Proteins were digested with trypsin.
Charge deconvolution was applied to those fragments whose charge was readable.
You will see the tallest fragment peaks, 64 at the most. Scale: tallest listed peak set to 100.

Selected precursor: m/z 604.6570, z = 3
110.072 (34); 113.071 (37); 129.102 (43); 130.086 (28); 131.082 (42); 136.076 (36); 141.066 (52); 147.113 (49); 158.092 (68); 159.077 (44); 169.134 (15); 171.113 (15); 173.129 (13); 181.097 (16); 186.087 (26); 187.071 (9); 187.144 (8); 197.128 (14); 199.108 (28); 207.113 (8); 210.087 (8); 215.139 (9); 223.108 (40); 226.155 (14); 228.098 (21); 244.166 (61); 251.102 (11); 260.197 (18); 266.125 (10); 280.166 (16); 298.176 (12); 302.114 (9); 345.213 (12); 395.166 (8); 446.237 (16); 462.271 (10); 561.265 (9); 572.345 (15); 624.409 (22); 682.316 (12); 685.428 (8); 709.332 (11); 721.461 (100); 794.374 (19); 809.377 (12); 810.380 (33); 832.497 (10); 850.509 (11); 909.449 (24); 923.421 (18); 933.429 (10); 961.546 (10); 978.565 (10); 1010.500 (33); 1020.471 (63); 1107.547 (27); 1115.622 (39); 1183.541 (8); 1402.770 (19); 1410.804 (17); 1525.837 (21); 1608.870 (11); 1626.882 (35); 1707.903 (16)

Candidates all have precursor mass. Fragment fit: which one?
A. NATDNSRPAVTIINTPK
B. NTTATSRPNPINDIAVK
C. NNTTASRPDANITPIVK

Answer: A, NATDNSRPAVTIINTPK.

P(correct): 99%
Fragment annotation:
* 158.092 = a2
* 244.166 = y2
* 147.113 = y1
* 129.102 = y1-H2O
* 1626.882 = y15
* 130.086 = y1-NH3
* 186.087 = b2
* 1525.837 = y14
* 1410.804 = y13
* 572.345 = y5
* 226.155 = y2-H2O
* 345.213 = y3
* 1608.870 = y15-H2O
* 685.428 = y6